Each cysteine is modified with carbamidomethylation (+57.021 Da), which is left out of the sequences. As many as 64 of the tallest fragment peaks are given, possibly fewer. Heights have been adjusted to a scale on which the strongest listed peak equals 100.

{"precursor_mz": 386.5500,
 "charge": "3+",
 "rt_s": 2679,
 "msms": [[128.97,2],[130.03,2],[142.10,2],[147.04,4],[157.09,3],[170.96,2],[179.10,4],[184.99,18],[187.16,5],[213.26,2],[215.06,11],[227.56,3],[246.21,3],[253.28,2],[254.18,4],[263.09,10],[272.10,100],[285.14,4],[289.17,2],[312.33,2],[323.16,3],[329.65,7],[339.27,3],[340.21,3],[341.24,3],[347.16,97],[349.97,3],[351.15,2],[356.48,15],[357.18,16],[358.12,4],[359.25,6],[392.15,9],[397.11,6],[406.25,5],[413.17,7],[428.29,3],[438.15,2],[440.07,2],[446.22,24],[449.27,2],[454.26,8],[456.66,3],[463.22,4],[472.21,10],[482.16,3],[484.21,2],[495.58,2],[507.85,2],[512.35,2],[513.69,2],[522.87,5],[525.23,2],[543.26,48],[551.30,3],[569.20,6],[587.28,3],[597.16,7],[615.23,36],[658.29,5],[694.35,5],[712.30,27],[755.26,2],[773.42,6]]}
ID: LTGIS[Formyl]DPVTVK
Probability correct: 0.85
Could also be: another sequence or form (prob. 0.15)
Modified residues: formylation on S5
Calculated mass: 1156.6340 Da
Precursor error: -5.0 ppm
Backbone bonds with an ion: 9 of 10
Precursor neutral mass: 1156.628 Da
Order not shown by the fragments: G3-I4
Annotated peaks: {"147.04": "y1", "246.21": "y2", "347.16": "y3", "446.22": "y4", "543.26": "y5", "658.29": "y6", "329.65": "y6 2+", "773.42": "y7", "472.21": "y9 2+", "522.87": "y10 2+", "215.06": "b2", "615.23": "b6", "712.30": "b7", "356.48": "b7 2+", "456.66": "b9 2+", "130.03": "y1-NH3", "263.09": "y5-H2O 2+", "482.16": "b5-H2O", "187.16": "a2", "272.10": "b3 or y5 2+"}

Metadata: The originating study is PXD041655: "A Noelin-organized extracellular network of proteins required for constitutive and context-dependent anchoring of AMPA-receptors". The study's record names Mus musculus and Rattus norvegicus. Conditions of this sample: method: Orbitrap Elite, nanoLC-MS/MS, CID top-10, positive; genotype: wild type; treatment: affinity purification with anti-His-tag antibody. Protein cleavage by trypsin. Ions fragmented via CID. Fragment tolerance: 0.5 m/z.